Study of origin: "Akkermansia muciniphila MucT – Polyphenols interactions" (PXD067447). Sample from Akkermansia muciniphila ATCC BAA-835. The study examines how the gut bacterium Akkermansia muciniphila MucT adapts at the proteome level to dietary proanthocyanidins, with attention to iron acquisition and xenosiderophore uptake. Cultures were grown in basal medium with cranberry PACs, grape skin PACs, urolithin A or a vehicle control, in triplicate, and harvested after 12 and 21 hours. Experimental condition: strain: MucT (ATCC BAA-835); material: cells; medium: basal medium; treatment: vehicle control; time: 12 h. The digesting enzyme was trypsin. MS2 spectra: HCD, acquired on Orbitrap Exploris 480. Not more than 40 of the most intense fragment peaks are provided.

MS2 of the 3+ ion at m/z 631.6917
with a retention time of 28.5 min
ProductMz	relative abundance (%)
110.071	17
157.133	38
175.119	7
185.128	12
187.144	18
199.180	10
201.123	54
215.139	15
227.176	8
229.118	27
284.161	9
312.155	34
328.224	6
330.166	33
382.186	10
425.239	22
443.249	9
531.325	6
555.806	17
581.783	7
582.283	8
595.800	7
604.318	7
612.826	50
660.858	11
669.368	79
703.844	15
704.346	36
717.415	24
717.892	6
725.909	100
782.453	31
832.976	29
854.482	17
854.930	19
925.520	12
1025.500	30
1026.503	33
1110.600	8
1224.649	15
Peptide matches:
* DLTIIINGQAHSVKVER: 99%
Molecular formula: C82H141N25O26
Theoretical neutral mass: 1892.0480 Da
Precursor mass error: +2.8 ppm
Bond coverage: 10 of 16
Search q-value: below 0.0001
Fragment ions: Imm-H (110.071), y_1 (175.119), internal LT-CO (187.144), internal II-CO (199.180), a_2 (201.123), internal LT (215.139), internal II (227.176), b_2 (229.118), b_3-H2O (312.155), internal LTI (328.224), b_3 (330.166), b_4-H2O (425.239), b_4 (443.249), y_4 (531.325), y_10++ (555.806), y_11-NH3++ (604.318), y_11++ (612.826), y_12-NH3++ (660.858), y_12++ (669.368), y_13++ (725.909), y_14++ (782.453), y_15++ (832.976), y_7 (854.482), y_8 (925.520), y_10 (1110.600), y_11 (1224.649)